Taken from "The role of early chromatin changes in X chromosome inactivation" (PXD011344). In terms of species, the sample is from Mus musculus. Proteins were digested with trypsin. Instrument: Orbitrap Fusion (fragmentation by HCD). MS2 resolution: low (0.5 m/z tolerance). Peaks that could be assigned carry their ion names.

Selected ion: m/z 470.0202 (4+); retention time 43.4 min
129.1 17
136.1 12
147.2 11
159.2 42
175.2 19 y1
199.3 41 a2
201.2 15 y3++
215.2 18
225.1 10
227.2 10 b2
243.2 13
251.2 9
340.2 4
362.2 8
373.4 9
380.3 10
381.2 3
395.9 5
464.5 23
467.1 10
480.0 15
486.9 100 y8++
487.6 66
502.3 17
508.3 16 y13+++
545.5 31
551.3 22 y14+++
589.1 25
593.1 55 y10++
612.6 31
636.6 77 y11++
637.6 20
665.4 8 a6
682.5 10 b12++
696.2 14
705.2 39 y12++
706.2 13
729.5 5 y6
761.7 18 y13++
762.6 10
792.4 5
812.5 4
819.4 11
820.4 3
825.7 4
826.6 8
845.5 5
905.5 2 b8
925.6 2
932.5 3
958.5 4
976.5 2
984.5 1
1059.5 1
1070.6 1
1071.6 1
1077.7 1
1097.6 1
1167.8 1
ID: LIELHSPDSRNTLILR
Confidence: 99%
Bond coverage: 10 of 15 | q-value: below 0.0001 | Protein match: Beta-2-syntrophin (Sntb2, Q61235) | Location: 246-261 | Protein's organism: Mus musculus | Observed mass: 1876.052 Da | Order not fixed by the main ion series: P7-D8, S9-R10, N11-T12